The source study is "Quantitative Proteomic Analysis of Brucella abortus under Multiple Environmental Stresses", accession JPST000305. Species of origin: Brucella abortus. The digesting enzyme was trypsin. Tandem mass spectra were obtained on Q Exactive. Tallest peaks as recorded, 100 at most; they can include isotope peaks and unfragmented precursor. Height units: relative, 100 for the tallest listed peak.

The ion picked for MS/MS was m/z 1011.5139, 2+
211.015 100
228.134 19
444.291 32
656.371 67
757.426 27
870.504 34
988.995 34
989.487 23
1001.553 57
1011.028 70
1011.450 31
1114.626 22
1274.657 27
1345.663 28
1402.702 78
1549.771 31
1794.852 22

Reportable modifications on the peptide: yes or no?
Yes - carbamidomethylation on C9.

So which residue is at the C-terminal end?
Arginine [R].

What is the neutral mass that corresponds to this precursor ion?
2021.013 Da; that is (m/z − 1.00728) times 2.

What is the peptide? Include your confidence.
VQSGTFGAC[+57.0215]LMLTPDVVAR (99%)

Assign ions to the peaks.
444.29	y4
656.37	y6 +PD
757.43	y7 +T
870.50	y8 +L
1001.55	y9 +M
1114.63	y10 +L
1274.66	y11 +C[+57.0215]
1402.70	y13 +GA
1549.77	y14 +F
228.13	b2 +VQ

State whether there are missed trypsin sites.
No missed cleavages.